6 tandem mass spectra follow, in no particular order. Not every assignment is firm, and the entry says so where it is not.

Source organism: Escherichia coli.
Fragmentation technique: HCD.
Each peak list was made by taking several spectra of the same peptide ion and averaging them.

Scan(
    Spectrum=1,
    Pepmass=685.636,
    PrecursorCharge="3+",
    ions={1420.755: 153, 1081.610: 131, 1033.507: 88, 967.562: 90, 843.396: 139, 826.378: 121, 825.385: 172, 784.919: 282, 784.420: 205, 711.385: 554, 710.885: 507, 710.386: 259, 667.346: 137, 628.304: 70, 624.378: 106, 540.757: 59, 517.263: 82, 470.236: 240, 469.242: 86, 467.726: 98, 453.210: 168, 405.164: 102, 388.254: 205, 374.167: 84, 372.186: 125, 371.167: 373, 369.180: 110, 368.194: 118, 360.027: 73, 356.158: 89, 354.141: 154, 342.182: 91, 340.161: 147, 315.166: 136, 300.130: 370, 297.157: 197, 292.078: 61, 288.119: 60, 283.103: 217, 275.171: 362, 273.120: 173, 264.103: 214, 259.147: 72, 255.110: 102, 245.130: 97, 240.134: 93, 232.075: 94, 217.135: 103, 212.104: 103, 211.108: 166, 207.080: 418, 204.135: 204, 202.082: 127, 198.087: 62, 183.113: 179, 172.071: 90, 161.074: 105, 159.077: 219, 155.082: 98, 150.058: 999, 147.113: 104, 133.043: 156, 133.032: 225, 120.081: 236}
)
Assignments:
- Imm-C(cam), 133.043
- y(1), 150.058
- b(2), 172.071
- y(2), 207.080
- int(GTN-H2O), 255.110
- y(3), 264.103
- int(GTN), 273.120
- b(3)-NH3, 283.103
- int(SEA), 288.119
- b(3), 300.130
- b(4)-NH3, 354.141
- b(4), 371.167
- int(VGTN), 372.186
- int(GTNT), 374.167
- int(C(cam)ML), 405.164
- b(5)-NH3, 453.210
- b(5), 470.236
- b(7), 628.304
- b(9)-H2O, 825.385
- b(9)-H2O isotope, 826.378
- b(9), 843.396
Putative peptide: NGQAVGTNTIGSSEAC(cam)MLGGM - 0.90
Formula: C80H135N25O32S3 | Explained intensity: 40% | Residues the ladder does not order: N1-G2, G6-T7, N8-T9, I10-L18

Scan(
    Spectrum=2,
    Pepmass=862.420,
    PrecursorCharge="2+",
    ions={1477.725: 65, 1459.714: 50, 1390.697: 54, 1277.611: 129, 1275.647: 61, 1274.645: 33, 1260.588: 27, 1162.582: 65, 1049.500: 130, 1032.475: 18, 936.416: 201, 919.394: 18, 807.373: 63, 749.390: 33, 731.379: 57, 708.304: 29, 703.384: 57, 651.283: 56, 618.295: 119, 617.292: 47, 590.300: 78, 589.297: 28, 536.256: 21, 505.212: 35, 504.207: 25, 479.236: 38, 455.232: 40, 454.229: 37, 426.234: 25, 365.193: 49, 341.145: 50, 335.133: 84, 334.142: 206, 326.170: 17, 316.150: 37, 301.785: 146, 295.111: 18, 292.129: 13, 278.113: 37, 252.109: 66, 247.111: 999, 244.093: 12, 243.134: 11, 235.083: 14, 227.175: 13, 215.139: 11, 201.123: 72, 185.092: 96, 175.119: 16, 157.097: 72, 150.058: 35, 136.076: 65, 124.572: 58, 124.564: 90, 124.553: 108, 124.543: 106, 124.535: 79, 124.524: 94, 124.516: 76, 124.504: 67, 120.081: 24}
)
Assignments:
- y(1), 150.058
- int(GV), 157.097
- int(SP), 185.092
- int(IS), 201.123
- int(EI-CO), 215.139
- int(II), 227.175
- b(2)-NH3, 235.083
- int(EI), 243.134
- y(2), 247.111
- b(2), 252.109
- int(DIS), 316.150
- y(3), 334.142
- b(3), 365.193
- b(4), 479.236
- b(5), 536.256
- b(6), 651.283
- b(7), 708.304
- b(8), 807.373
- b(9)-NH3, 919.394
- b(9), 936.416
- b(10)-NH3, 1032.475
- b(10), 1049.500
- b(11), 1162.582
- b(12)-NH3, 1260.588
- b(12), 1277.611
- b(13), 1390.697
- b(14)-H2O, 1459.714
- b(14), 1477.725
Putative peptide: NHLNGN(deam)GVEIIDISPM - 0.98
Formula: C73H118N20O26S | Explained intensity: 59% | Residues the ladder does not order: N1-H2

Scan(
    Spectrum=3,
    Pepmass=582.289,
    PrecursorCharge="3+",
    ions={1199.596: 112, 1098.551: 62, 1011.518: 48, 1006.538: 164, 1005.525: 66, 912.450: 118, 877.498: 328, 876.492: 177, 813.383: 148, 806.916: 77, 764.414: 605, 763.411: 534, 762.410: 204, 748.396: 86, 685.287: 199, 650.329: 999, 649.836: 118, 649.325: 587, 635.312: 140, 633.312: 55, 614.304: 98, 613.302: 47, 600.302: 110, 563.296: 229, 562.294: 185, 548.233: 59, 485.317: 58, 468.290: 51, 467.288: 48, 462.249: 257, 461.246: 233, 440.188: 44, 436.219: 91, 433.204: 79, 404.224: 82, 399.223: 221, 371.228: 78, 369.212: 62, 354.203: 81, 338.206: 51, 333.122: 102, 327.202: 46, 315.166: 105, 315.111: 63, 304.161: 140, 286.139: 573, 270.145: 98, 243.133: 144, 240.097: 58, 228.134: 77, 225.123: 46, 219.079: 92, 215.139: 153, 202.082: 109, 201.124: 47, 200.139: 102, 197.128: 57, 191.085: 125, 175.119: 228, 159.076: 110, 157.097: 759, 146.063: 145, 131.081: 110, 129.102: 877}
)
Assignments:
- y(1), 175.119
- a(2), 191.085
- b(2), 219.079
- y(2), 304.161
- y(3), 433.204
- y(4), 548.233
- y(10)++, 600.302
- y(11)++, 649.836
- y(5), 685.287
- y(6), 813.383
- y(7), 912.450
- y(8), 1011.518
- y(9), 1098.551
- y(10), 1199.596
Putative peptide: MSN(deam)LVTSVVKHDEER - 0.90
Formula: C72H121N21O27S | Explained intensity: 14% | Residues the ladder does not order: M1-S2, N3-L4

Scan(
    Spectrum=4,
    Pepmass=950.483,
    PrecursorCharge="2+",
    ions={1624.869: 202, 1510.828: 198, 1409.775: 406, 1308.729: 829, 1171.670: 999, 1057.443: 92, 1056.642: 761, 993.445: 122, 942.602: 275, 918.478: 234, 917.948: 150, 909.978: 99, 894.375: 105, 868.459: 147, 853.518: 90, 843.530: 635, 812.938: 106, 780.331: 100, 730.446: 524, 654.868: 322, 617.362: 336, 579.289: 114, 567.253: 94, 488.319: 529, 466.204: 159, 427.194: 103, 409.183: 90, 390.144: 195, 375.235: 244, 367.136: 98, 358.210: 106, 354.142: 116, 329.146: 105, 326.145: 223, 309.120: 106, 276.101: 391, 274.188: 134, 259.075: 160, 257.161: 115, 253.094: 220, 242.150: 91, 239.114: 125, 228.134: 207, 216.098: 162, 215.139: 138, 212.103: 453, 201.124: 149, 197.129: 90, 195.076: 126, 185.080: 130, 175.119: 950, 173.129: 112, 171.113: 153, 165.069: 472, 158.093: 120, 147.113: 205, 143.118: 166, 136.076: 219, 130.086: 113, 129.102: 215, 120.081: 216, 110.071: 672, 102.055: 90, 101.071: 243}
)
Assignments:
- Imm-Q, 101.071
- Imm-E, 102.055
- Imm-H, 110.071
- y(1)-NH3, 158.093
- int(TV-CO), 173.129
- y(1), 175.119
- int(LT-H2O), 197.129
- int(TV), 201.124
- b(2)-CH4SO, 212.103
- int(LT), 215.139
- int(NT), 216.098
- int(TH), 239.114
- int(HD), 253.094
- y(2)-NH3, 257.161
- b(2)-NH3, 259.075
- y(2), 274.188
- b(2), 276.101
- b(3)-CH4SO, 326.145
- int(DNV), 329.146
- int(THD), 354.142
- y(3)-NH3, 358.210
- int(HDN), 367.136
- y(3), 375.235
- b(3), 390.144
- b(4)-CH4SO, 427.194
- int(HDNV), 466.204
- y(4), 488.319
- y(5), 617.362
- y(11)++, 654.868
- y(6), 730.446
- b(7)-CH4SO, 780.331
- y(14)++, 812.938
- y(7), 843.530
- y(15)-NH3++, 868.459
- b(8)-CH4SO, 894.375
- prec-CH4SO++, 918.478
- y(8), 942.602
- b(9)-CH4SO, 993.445
- y(9), 1056.642
- b(9), 1057.443
- y(10), 1171.670
- y(11), 1308.729
- y(12), 1409.775
- y(13), 1510.828
- y(14), 1624.869
Putative peptide: M(ox)QNTTHDNVILELTVR - 0.99
Formula: C79H134N24O28S | Explained intensity: 80% | Residues the ladder does not order: M1-Q2

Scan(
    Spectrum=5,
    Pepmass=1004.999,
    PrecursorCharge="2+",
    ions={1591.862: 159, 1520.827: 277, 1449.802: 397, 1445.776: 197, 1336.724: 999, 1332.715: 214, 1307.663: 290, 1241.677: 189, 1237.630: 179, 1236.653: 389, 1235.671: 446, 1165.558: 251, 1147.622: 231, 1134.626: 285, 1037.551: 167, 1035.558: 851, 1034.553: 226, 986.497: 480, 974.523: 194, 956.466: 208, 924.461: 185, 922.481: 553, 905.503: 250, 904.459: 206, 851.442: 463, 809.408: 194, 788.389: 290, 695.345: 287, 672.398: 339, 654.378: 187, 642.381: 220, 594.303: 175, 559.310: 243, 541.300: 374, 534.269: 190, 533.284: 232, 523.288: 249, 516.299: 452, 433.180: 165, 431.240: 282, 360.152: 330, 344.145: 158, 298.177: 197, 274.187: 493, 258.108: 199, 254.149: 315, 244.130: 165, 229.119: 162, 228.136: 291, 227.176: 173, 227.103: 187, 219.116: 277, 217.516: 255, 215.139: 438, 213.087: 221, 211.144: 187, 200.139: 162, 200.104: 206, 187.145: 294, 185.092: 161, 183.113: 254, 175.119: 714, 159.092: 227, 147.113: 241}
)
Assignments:
- y(1), 175.119
- b(2)-CH4SO, 183.113
- a(2), 219.116
- b(3)-CH4SO, 254.149
- b(4), 433.180
- y(4), 516.299
- y(6), 672.398
- y(17)-H2O++, 922.481
- y(11), 1241.677
- y(13), 1445.776
Putative peptide: M(ox)VADMGFDIEIVGVPIMR - 0.70; MVADM(ox)GFDIEIVGVPIMR - 0.15

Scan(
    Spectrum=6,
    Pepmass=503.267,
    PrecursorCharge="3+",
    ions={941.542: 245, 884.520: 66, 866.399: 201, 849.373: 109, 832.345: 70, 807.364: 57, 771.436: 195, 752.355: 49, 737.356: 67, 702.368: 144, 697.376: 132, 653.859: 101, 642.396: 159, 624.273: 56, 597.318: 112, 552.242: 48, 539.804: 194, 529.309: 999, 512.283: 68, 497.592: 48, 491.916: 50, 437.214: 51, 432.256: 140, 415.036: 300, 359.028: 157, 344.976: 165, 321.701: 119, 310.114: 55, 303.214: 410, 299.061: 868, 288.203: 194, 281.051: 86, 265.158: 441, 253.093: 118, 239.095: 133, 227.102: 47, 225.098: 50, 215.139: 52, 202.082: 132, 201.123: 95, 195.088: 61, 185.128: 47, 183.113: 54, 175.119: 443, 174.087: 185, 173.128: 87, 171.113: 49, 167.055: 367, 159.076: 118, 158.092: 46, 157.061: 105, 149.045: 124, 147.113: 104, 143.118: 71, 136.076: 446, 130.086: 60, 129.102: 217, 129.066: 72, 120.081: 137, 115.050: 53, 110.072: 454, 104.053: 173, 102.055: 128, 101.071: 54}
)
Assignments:
- Imm-E, 102.055
- Imm-H, 110.072
- int(GI-CO), 143.118
- y(1)-NH3, 158.092
- int(GI), 171.113
- int(SL-CO), 173.128
- a(2), 174.087
- y(1), 175.119
- int(SL-H2O), 183.113
- int(HG), 195.088
- int(SL), 201.123
- b(2), 202.082
- int(DH-CO), 225.098
- int(PE), 227.102
- int(DH), 253.093
- y(4)++, 265.158
- y(2), 303.214
- int(DHG), 310.114
- y(5)++, 321.701
- y(3), 432.256
- int(HGIE), 437.214
- prec-NH3+++, 497.592
- y(4)-NH3, 512.283
- y(4), 529.309
- y(9)++, 539.804
- y(10)++, 597.318
- b(6), 624.273
- y(5), 642.396
- y(11)++, 653.859
- y(12)++, 697.376
- b(7), 737.356
- y(6), 771.436
- b(8)-NH3, 849.373
- b(8), 866.399
- y(7), 884.520
- y(8), 941.542
Putative peptide: NSLDHGIELPEKR - 0.99
Formula: C64H106N20O22 | Explained intensity: 57% | Residues the ladder does not order: none